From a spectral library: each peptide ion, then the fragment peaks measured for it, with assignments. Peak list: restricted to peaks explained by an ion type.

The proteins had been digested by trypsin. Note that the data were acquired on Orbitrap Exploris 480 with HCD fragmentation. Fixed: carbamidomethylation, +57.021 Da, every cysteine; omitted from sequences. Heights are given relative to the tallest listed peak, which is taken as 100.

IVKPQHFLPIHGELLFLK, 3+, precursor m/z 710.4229
• 120.079 | 21 = imm F
• 129.101 | 100 = y1-H2O
• 130.085 | 15 = y1-NH3
• 147.111 | 25 = y1
• 185.162 | 30 = a2
• 213.158 | 10 = b2
• 226.117 | 7 = PQ internal
• 228.168 | 10 = VK internal
• 260.194 | 13 = y2
• 285.132 | 6 = HF internal
• 363.172 | 8 = PQH internal
• 407.259 | 9 = y3
• 425.748 | 4 = b7^2
• 478.774 | 16 = y8^2
• 583.841 | 8 = y10^2
• 623.323 | 13 = PQHFL internal
• 633.431 | 5 = y5
• 639.702 | 5 = y16^3
• 704.432 | 16 = p-H2O^3
• 748.916 | 8 = b13^2
• 782.458 | 7 = y13^2
• 805.454 | 9 = b14^2
• 819.487 | 20 = y7
• 833.461 | 5 = b7-NH3
• 850.492 | 4 = b7
• 895.000 | 15 = y15^2
• 956.551 | 16 = y8
• 959.055 | 6 = y16^2
• 963.580 | 7 = b8
• 1166.675 | 25 = y10
• 1279.779 | 7 = y11
• 1426.845 | 5 = y12
Match probability: 0.99

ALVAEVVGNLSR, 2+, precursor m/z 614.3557
• 157.132 | 64 = a2
• 175.117 | 37 = y1
• 185.126 | 99 = b2
• 284.193 | 46 = b3
• 300.152 | 27 = VAE internal
• 546.291 | 82 = y5
• 645.359 | 89 = y6
• 744.430 | 67 = y7
• 873.475 | 62 = y8
• 944.507 | 100 = y9
• 1043.565 | 38 = y10
Match probability: 0.99

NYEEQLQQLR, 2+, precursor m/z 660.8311
• 136.076 | 57 = imm Y
• 175.118 | 21 = y1
• 250.119 | 100 = a2
• 278.115 | 29 = b2
• 416.260 | 20 = y3
• 544.324 | 33 = y4
• 657.397 | 23 = y5
• 785.471 | 21 = y6
• 914.499 | 39 = y7
• 1043.541 | 51 = y8
Match probability: 0.99

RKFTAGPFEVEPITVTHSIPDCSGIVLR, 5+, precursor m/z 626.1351
• 120.080 | 25 = imm F
• 133.042 | 31 = imm C(cam)
• 175.117 | 30 = y1
• 288.200 | 30 = y2
• 387.266 | 85 = y3
• 453.251 | 15 = b8^2
• 500.349 | 30 = y4
• 508.765 | 20 = y9^2
• 517.769 | 75 = b9^2
• 533.315 | 16 = b4
• 557.371 | 100 = y5
• 567.305 | 43 = b10^2
• 576.360 | 18 = a5
• 604.355 | 14 = b5
• 622.827 | 10 = b11-H2O^2
• 631.823 | 62 = b11^2
• 644.402 | 46 = y6
• 661.361 | 15 = b6
• 804.426 | 11 = y7
• 827.925 | 10 = y15^2
• 828.430 | 13 = b15-NH3^2
• 1016.517 | 20 = y9
• 1034.540 | 18 = b9
• 1262.645 | 12 = b11
• 1263.651 | 13 = b11 M+1
Match probability: 0.99